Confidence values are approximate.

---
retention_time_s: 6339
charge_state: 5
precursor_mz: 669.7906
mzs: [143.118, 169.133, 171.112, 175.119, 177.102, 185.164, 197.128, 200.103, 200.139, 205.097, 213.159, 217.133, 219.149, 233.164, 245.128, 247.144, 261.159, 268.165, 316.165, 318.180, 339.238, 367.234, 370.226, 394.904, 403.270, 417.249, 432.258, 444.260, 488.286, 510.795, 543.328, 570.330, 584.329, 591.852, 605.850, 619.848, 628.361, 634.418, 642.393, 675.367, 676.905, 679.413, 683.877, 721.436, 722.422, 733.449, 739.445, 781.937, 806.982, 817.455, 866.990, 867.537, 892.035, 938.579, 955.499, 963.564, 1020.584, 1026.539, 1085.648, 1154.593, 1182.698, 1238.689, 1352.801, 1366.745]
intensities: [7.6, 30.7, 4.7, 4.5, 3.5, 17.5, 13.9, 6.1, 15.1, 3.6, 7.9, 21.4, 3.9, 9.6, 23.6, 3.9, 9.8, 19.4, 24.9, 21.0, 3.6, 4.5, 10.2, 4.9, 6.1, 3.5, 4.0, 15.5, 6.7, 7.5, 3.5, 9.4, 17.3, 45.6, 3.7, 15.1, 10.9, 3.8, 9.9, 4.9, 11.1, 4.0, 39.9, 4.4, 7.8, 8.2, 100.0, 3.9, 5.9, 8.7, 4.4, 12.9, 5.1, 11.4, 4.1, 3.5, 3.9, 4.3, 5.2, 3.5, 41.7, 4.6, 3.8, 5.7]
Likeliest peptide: VLGKHVSLEGFAQPVAVFLGIPFAKPPLGSLR (confidence 0.99)
Modified residues: none
Formula: C160H254N40O38
Monoisotopic mass: 3343.9173 Da
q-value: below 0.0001
From protein: Carboxylic ester hydrolase (LOC100050685, A0A9L0SFT5)
Position in protein: 34-65
Organism: Equus caballus
Neutral mass: 3343.917 Da
Ions assigned: 143.118 -> LG-CO internal, 169.133 -> PV-CO internal, 171.112 -> LG internal, 175.119 -> y1, 177.102 -> GF-CO internal, 185.164 -> a2, 197.128 -> PV internal, 200.103 -> AQ internal, 200.139 -> AK internal, 205.097 -> GF internal, 213.159 -> b2, 217.133 -> PF-CO internal, 219.149 -> VF-CO internal, 233.164 -> FL-CO internal, 245.128 -> PF internal, 247.144 -> VF internal, 261.159 -> FL internal, 268.165 -> PVA internal, 316.165 -> PFA internal, 318.180 -> AVF internal, 367.234 -> PVAV internal, 370.226 -> y7²⁺, 394.904 -> y11³⁺, 417.249 -> VAVF internal, 432.258 -> y4, 444.260 -> PFAK internal, 510.795 -> b10²⁺, 543.328 -> y10²⁺, 584.329 -> b11²⁺, 591.852 -> y11²⁺, 619.848 -> b12²⁺, 642.393 -> y6, 675.367 -> b13-NH3²⁺, 676.905 -> y13²⁺, 683.877 -> b13²⁺, 721.436 -> b7, 722.422 -> y7-NH3, 733.449 -> y14²⁺, 739.445 -> y7, 781.937 -> b15²⁺, 806.982 -> y15²⁺, 817.455 -> b16²⁺, 866.990 -> b17²⁺, 867.537 -> y8, 892.035 -> y17²⁺, 938.579 -> y9, 963.564 -> b9, 1020.584 -> b10, 1085.648 -> y10, 1182.698 -> y11, 1238.689 -> b12, 1352.801 -> y13, 1366.745 -> b13

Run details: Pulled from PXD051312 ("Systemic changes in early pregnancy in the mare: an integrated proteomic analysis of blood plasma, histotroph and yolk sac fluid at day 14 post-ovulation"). The sample was sourced from Equus caballus. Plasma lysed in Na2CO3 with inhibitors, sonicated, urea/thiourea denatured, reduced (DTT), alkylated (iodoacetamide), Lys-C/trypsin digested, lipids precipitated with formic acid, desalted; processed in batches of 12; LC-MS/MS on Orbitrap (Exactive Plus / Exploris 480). The digestion used trypsin. Method used for fragmentation: HCD.